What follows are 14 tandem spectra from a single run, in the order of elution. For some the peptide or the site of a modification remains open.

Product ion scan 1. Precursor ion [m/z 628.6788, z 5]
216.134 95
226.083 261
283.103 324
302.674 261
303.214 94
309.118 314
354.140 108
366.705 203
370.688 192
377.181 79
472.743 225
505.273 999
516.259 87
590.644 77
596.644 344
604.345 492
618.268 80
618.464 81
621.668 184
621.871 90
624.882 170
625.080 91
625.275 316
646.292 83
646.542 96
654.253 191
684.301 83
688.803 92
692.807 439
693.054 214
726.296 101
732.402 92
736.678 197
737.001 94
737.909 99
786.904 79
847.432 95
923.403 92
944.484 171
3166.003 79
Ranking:
1) QNGAGEDNQQENKPSHEDESPDGAVSDRK as its M+1 isotope: high
Modified residues: none
Formula: C123H192N42O55
Backbone bonds with an ion: 8 of 28
Source protein: Zinc finger protein 532 (ZNF532, Q9HCE3)
Species: Homo sapiens
Residues the ladder does not order: Q1-A4, G5-E19, G23-A24, S26-D27, R28-K29
Assigned peaks: 303.214 -> y2, 505.273 -> y4, 604.345 -> y5, 302.674 -> y5 2+, 732.402 -> y7, 366.705 -> y7 2+, 847.432 -> y8, 944.484 -> y9, 472.743 -> y9 2+, 516.259 -> y10 2+, 923.403 -> y25 3+, 226.083 -> b2-NH3, 283.103 -> b3-NH3, 354.140 -> b4-NH3, 654.253 -> b7-H2O, 624.882 -> prec-H2O 5+, 625.080 -> prec-H2O 5+ 13C

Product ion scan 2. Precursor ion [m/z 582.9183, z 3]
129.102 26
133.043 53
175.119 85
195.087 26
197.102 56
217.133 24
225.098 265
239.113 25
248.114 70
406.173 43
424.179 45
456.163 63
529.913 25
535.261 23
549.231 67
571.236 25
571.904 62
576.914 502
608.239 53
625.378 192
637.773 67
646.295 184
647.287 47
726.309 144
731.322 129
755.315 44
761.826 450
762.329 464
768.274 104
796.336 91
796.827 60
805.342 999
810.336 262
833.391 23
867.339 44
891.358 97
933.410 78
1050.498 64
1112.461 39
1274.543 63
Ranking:
1) HSAC[+57.0215]PFRC[+57.0215]PNC[+57.0215]GQR: very high
Modified residues: carbamidomethylation on C4, carbamidomethylation on C8 and carbamidomethylation on C11
Formula: C69H107N27O21S3
Backbone bonds with an ion: 7 of 13
Source protein: Zinc finger and BTB domain-containing protein 1 (ZBTB1, Q9Y2K1)
Species: Homo sapiens
Residues the ladder does not order: P5-R7, P9-Q13
Assigned peaks: 175.119 -> y1, 731.322 -> y6, 891.358 -> y7, 646.295 -> y10 2+, 726.309 -> y11 2+, 761.826 -> y12 2+, 805.342 -> y13 2+, 225.098 -> b2, 456.163 -> b4, 1274.543 -> y10-NH3, 637.773 -> y10-NH3 2+, 796.336 -> y13-H2O 2+, 796.827 -> y13-NH3 2+, 197.102 -> a2, 576.914 -> prec-H2O 3+, 133.043 -> imm(C(cam)), 762.329 -> y12 2+ 13C

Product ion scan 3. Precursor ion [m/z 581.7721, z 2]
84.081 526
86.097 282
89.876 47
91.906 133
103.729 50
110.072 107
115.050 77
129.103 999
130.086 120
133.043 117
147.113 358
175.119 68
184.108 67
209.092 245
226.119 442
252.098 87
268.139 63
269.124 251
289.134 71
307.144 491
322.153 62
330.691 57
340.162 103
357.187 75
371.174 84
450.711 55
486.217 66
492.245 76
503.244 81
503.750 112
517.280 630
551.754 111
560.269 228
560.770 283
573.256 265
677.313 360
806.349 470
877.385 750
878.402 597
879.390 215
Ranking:
1) [+43.0058]-NKAEC[+57.0215]PLC[+57.0215]K: very high
Modified residues: carbamylation on the N-terminus, carbamidomethylation on C5 and carbamidomethylation on C8
Formula: C46H79N15O16S2
Backbone bonds with an ion: 7 of 8
Source protein: E3 ubiquitin-protein ligase Topors (TOPORS, Q9NS56)
Species: Homo sapiens
Residues the ladder does not order: P6-L7
Assigned peaks: 147.113 -> y1, 307.144 -> y2, 517.280 -> y4, 677.313 -> y5, 806.349 -> y6, 877.385 -> y7, 503.244 -> y8 2+, 357.187 -> b3, 129.103 -> y1-H2O, 130.086 -> y1-NH3, 289.134 -> y2-H2O, 268.139 -> b2-H2O, 269.124 -> b2-NH3, 340.162 -> b3-NH3, 573.256 -> prec-NH3 2+, 371.174 -> int(C[+57.0215]PL), 84.081 -> imm(K-NH3), 86.097 -> imm(L/I), 133.043 -> imm(C(cam))

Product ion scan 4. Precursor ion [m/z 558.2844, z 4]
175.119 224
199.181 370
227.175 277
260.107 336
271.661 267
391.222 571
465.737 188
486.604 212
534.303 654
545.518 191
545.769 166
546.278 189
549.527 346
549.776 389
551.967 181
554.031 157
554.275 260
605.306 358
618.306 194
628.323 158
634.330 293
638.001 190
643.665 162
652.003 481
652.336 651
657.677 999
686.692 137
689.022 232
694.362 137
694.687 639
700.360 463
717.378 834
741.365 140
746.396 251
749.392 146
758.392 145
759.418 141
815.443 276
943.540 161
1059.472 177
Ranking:
1) MQAQWEREERERLEIAR: high
Modified residues: none
Formula: C93H152N32O30S
Backbone bonds with an ion: 4 of 16
Source protein: Scaffold attachment factor B1 (SAFB, Q15424)
Species: Homo sapiens
Residues the ladder does not order: A3-E8, E9-A16
Assigned peaks: 175.119 -> y1, 391.222 -> y9 3+, 657.677 -> y15 3+, 700.360 -> y16 3+, 260.107 -> b2, 1059.472 -> b8, 554.031 -> prec-NH3 4+

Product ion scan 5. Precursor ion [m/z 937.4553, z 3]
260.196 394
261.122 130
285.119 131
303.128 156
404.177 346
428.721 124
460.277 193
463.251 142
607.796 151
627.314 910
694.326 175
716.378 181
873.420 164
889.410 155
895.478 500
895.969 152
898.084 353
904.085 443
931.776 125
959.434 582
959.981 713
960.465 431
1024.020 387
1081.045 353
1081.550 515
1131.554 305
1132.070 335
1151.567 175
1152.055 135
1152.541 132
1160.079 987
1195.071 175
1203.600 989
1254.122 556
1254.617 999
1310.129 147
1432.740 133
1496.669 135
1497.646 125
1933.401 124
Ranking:
1) SSQTSGTNEQSSAIVSARDSEQVAELK as its M+1 isotope: high
Modified residues: none
Formula: C112H189N35O49
Backbone bonds with an ion: 10 of 26
Source protein: General vesicular transport factor p115 (USO1, O60763)
Species: Homo sapiens
Residues the ladder does not order: S1-Q3, E9-Q10, S11-I14, V15-V23, A24-E25, L26-K27
Assigned peaks: 260.196 -> y2, 460.277 -> y4, 716.378 -> y13 2+, 895.478 -> y17 2+, 1024.020 -> y19 2+, 1081.045 -> y20 2+, 1131.554 -> y21 2+, 1160.079 -> y22 2+, 1203.600 -> y23 2+, 1254.122 -> y24 2+, 303.128 -> b3, 404.177 -> b4, 1151.567 -> y22-NH3 2+, 1195.071 -> y23-NH3 2+, 285.119 -> b3-H2O, 1081.550 -> y20 2+ 13C, 1254.617 -> y24 2+ 13C

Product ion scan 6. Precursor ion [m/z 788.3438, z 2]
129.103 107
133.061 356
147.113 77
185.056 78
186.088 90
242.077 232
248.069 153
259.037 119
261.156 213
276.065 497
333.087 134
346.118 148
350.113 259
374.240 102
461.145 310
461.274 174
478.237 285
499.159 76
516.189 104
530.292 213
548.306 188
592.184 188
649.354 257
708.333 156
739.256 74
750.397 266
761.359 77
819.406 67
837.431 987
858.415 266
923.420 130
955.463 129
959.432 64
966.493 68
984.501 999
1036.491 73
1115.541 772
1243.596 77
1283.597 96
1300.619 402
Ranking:
1) DC[+57.0215]GQMFSTTSSLNK: very high
Modified residues: carbamidomethylation on C2
Formula: C63H102N18O25S2
Backbone bonds with an ion: 12 of 13
Residues the ladder does not order: D1-C2
Assigned peaks: 147.113 -> y1, 261.156 -> y2, 374.240 -> y3, 461.274 -> y4, 548.306 -> y5, 649.354 -> y6, 750.397 -> y7, 837.431 -> y8, 984.501 -> y9, 1115.541 -> y10, 1243.596 -> y11, 1300.619 -> y12, 276.065 -> b2, 333.087 -> b3, 461.145 -> b4, 592.184 -> b5, 739.256 -> b6, 129.103 -> y1-H2O, 530.292 -> y5-H2O, 966.493 -> y9-H2O, 1283.597 -> y12-NH3, 248.069 -> a2, 186.088 -> int(GQ), 346.118 -> int(C[+57.0215]GQ)

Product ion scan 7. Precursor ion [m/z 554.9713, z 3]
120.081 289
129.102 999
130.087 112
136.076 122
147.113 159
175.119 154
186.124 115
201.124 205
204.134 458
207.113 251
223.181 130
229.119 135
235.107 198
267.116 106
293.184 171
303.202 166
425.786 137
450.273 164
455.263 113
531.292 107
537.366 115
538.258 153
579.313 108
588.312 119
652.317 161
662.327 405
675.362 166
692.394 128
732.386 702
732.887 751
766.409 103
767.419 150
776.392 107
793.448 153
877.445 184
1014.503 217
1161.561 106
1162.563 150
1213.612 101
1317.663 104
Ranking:
1) AKNDRVWTLEFVGK: very high
Modified residues: none
Formula: C76H119N21O21
Backbone bonds with an ion: 9 of 13
Source protein: BEN domain-containing protein 3 (BEND3, Q5T5X7)
Species: Homo sapiens
Residues the ladder does not order: A1-K2, D4-W7
Assigned peaks: 147.113 -> y1, 204.134 -> y2, 303.202 -> y3, 450.273 -> y4, 579.313 -> y5, 692.394 -> y6, 793.448 -> y7, 675.362 -> y11 2+, 732.386 -> y12 2+, 1213.612 -> b10, 129.102 -> y1-H2O, 130.087 -> y1-NH3, 186.124 -> y2-H2O, 531.292 -> y9-NH3 2+, 120.081 -> imm(F), 732.887 -> y12 2+ 13C

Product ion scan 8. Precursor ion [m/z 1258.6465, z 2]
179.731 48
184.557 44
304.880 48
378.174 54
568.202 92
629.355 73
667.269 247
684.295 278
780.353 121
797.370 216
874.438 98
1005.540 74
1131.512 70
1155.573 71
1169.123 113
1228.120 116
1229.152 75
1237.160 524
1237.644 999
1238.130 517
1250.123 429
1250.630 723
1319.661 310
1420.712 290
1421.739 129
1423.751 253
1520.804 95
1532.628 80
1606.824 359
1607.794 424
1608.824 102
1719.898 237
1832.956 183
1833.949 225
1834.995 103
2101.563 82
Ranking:
1) [+43.0058]-HSSTEVLLSVTGEQYGRPISGQK: high
Modified residues: carbamylation on the N-terminus
Formula: C107H174N32O38
Backbone bonds with an ion: 7 of 22
Source protein: Stromal cell-derived factor 2 (SDF2, Q99470)
Species: Homo sapiens
Residues the ladder does not order: H1-V6, S9-V10, G12-Q14, Y15-R17, P18-K23
Assigned peaks: 629.355 -> y6, 1005.540 -> y9, 1319.661 -> y12, 1420.712 -> y13, 1606.824 -> y15, 1719.898 -> y16, 1832.956 -> y17, 684.295 -> b6, 797.370 -> b7, 1250.123 -> prec-NH3 2+, 1250.630 -> prec-NH3 2+ 13C, 1833.949 -> y17 13C

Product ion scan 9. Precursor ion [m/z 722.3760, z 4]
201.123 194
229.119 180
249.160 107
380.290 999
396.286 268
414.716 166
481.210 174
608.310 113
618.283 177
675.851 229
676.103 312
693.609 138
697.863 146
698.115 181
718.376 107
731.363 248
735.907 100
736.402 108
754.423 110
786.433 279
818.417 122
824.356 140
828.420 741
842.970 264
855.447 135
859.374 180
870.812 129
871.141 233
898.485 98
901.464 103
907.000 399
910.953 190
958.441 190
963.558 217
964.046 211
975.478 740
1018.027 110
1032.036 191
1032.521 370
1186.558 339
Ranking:
1) VSHEENQHLQLTIQALQDELRTQR: high
Modified residues: none
Formula: C121H200N40O42
Backbone bonds with an ion: 8 of 23
Source protein: ERC protein 2 (ERC2, O15083)
Species: Homo sapiens
Residues the ladder does not order: V1-S2, H3-Q7, I13-R21, T22-R24
Assigned peaks: 735.907 -> y12 2+, 786.433 -> y13 2+, 842.970 -> y14 2+, 907.000 -> y15 2+, 963.558 -> y16 2+, 675.851 -> y22 4+, 824.356 -> b7, 481.210 -> b8 2+, 828.420 -> b21 3+, 898.485 -> y15-NH3 2+, 676.103 -> y22 4+ 13C

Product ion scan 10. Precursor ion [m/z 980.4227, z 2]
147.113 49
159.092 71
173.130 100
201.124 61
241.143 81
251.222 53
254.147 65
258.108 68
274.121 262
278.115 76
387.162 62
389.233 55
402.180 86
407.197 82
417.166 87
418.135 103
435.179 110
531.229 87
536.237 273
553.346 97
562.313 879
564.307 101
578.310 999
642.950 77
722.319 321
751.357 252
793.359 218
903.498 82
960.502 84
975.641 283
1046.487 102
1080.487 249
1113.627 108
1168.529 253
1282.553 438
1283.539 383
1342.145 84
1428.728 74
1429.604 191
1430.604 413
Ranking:
1) IC[+57.0215]QEFN[+0.9840]STWAWEMEK: high
Modified residues: carbamidomethylation on C2 and deamidation on N6
Formula: C87H122N20O28S2
Backbone bonds with an ion: 10 of 14
Source protein: Remodeling and spacing factor 1 (RSF1, Q96T23)
Species: Homo sapiens
Residues the ladder does not order: I1-C2, N6-S7, T8-W9, M13-E14
Assigned peaks: 147.113 -> y1, 407.197 -> y3, 536.237 -> y4, 722.319 -> y5, 793.359 -> y6, 1080.487 -> y8, 1282.553 -> y10, 1429.604 -> y11, 274.121 -> b2, 402.180 -> b3, 531.229 -> b4, 159.092 -> imm(W)

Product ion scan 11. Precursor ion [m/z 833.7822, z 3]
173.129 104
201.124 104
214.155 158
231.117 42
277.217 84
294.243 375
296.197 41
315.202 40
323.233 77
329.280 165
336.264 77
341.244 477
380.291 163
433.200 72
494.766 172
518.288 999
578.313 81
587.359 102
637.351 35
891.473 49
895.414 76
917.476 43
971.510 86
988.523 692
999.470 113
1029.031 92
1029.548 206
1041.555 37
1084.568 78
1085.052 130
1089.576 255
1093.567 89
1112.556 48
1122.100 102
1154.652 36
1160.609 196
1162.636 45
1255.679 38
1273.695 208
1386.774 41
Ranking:
1) LSIQDNNVDLILATPPFSRQEK as its M+1 isotope: high
Modified residues: none
Formula: C110H180N30O36
Backbone bonds with an ion: 10 of 21
Source protein: AT-rich interactive domain-containing protein 1B (ARID1B, Q8NFD5)
Species: Homo sapiens
Residues the ladder does not order: L1-S2, I3-Q4, N6-D9, P16-K22
Assigned peaks: 891.473 -> y7, 988.523 -> y8, 494.766 -> y8 2+, 1089.576 -> y9, 1160.609 -> y10, 1273.695 -> y11, 637.351 -> y11 2+, 1386.774 -> y12, 971.510 -> y17 2+, 1029.031 -> y18 2+, 201.124 -> b2, 999.470 -> b9, 1112.556 -> b10, 1255.679 -> y11-H2O, 1084.568 -> y19-NH3 2+, 296.197 -> b3-H2O, 173.129 -> a2

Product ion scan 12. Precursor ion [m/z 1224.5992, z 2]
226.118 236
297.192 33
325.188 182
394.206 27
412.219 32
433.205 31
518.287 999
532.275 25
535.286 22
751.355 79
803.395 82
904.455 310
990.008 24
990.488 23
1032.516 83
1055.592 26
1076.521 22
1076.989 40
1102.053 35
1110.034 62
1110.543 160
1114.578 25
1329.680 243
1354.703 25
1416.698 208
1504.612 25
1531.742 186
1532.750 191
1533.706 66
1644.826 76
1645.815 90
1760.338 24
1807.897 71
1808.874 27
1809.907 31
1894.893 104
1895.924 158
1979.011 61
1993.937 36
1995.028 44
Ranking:
1) EVPQVSYLDSPSLQPFQVEER as its M+1 isotope: low
2) EVPQ[+0.9840]VSYLDSPSLQPFQVEER: very low
A deamidated peptide is hard to tell from a heavier isotope of the unmodified one.
Source protein: Zinc finger protein 496 (ZNF496, Q96IT1)
Species: Homo sapiens
Assigned peaks (best match): 433.205 -> y3, 532.275 -> y4, 904.455 -> y7, 1032.516 -> y8, 1329.680 -> y11, 1416.698 -> y12, 1531.742 -> y13, 1644.826 -> y14, 1807.897 -> y15, 803.395 -> b7, 535.286 -> b5-H2O, 325.188 -> int(VPQ), 412.219 -> int(PQVS), 1532.750 -> y13 13C, 1645.815 -> y14 13C

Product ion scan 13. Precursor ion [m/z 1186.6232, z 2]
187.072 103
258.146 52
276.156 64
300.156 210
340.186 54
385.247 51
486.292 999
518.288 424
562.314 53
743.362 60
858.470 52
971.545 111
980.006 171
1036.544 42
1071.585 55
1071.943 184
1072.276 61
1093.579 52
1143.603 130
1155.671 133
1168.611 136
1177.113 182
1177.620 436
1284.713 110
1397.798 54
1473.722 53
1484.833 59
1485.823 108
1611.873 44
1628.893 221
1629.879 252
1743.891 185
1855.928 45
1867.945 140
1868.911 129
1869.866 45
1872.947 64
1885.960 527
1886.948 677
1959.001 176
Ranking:
1) EGLISQDGSSLEALLRTDPLEK as its M+1 isotope: high
Modified residues: none
Formula: C101H171N27O38
Backbone bonds with an ion: 13 of 21
Source protein: Zinc finger protein ubi-d4 (DPF2, Q92785)
Species: Homo sapiens
Residues the ladder does not order: E1-G2, S5-Q6, G8-S9, A13-L14, R16-D18, P19-L20, E21-K22
Assigned peaks: 276.156 -> y2, 486.292 -> y4, 858.470 -> y7, 971.545 -> y8, 1155.671 -> y10, 1284.713 -> y11, 1397.798 -> y12, 1484.833 -> y13, 1628.893 -> y15, 1743.891 -> y16, 1959.001 -> y18, 980.006 -> y18 2+, 1036.544 -> y19 2+, 187.072 -> b2, 300.156 -> b3, 743.362 -> b7, 1885.960 -> b18, 258.146 -> y2-H2O, 1611.873 -> y15-NH3, 1867.945 -> b18-H2O, 1868.911 -> b18-NH3, 1177.113 -> prec-H2O 2+, 1177.620 -> prec-NH3 2+, 340.186 -> int(PLE), 1886.948 -> b18 13C

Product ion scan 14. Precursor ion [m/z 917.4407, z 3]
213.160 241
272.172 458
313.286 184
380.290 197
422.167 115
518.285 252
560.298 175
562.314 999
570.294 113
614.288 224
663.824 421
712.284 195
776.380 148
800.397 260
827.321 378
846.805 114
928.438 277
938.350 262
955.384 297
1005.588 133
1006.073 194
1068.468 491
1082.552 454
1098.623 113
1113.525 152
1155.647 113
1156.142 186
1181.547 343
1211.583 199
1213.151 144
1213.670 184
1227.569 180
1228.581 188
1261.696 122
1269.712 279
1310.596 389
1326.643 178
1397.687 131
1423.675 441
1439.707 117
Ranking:
1) ARDINTEQGQNVLEILQDC[+57.0215]FEEK as its M+1 isotope: high
Modified residues: carbamidomethylation on C19
Formula: C115H185N33O43S
Backbone bonds with an ion: 12 of 22
Source protein: Centromere protein C (CENPC, Q03188)
Species: Homo sapiens
Residues the ladder does not order: A1-N5, T6-E7, G9-Q10, C19-K23
Assigned peaks: 712.284 -> y5, 827.321 -> y6, 955.384 -> y7, 1068.468 -> y8, 1181.547 -> y9, 1310.596 -> y10, 1423.675 -> y11, 570.294 -> b5, 800.397 -> b7, 928.438 -> b8, 1113.525 -> b10, 1227.569 -> b11, 614.288 -> b11 2+, 1326.643 -> b12, 663.824 -> b12 2+, 1439.707 -> b13, 938.350 -> y7-NH3, 776.380 -> b14-NH3 2+, 1228.581 -> b21-H2O 2+, 213.160 -> int(VL)

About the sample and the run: Biological source: Homo sapiens. The sample: strain: U2OS; treatment: untreated; time: 0 h; extract: His10-SUMO-2 conjugate purification (denaturing). The sample was digested using trypsin. Note that fragmentation was by HCD.